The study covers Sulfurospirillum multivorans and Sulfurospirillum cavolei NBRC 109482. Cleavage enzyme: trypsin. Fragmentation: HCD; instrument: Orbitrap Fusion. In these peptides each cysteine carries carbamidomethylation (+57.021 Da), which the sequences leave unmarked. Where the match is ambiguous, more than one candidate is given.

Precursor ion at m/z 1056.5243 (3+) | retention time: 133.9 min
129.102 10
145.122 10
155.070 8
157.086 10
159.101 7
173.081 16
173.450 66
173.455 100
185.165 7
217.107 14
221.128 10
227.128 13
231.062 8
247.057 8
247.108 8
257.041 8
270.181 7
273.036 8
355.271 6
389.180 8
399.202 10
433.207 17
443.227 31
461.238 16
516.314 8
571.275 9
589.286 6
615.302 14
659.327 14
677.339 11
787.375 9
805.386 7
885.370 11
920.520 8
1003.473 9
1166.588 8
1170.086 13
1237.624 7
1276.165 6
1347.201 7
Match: VLGITLSEEEKAQMGASWAMDFSGIIQQK [60%]
What each peak is:
| m/z | ion |
|---|---|
| 129.102 | y1-H2O |
| 185.165 | a2 |
| 270.181 | b3 |
| 516.314 | y4 |
| 920.520 | y8 |
| 1166.588 | y10 |
| 1237.624 | y11 |